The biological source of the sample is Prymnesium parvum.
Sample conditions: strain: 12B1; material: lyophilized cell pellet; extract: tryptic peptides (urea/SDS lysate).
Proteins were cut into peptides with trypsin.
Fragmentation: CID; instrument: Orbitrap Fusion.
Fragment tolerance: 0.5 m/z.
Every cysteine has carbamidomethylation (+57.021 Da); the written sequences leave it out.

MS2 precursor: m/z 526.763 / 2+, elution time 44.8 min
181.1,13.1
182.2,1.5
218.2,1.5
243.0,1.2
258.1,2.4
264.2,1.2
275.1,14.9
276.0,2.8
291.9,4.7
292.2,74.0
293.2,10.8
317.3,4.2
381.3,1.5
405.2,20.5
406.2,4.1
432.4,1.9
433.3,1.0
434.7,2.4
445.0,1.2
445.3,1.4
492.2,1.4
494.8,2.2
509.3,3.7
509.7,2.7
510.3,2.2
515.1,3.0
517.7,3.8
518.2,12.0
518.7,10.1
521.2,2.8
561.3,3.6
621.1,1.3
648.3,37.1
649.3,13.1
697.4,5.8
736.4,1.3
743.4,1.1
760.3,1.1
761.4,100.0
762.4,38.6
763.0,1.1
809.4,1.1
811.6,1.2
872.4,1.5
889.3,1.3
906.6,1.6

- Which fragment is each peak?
  * 218.2 = y2
* 275.1 = b2-NH3
* 292.2 = b2
* 317.3 = y3
* 405.2 = b3
* 406.2 = b3 isotope
* 492.2 = b4
* 518.7 = prec-NH3²⁺
* 561.3 = y5
* 648.3 = y6
* 649.3 = y6 isotope
* 761.4 = y7
* 762.4 = y7 isotope

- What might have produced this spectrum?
  - YQISEDVAK (99%)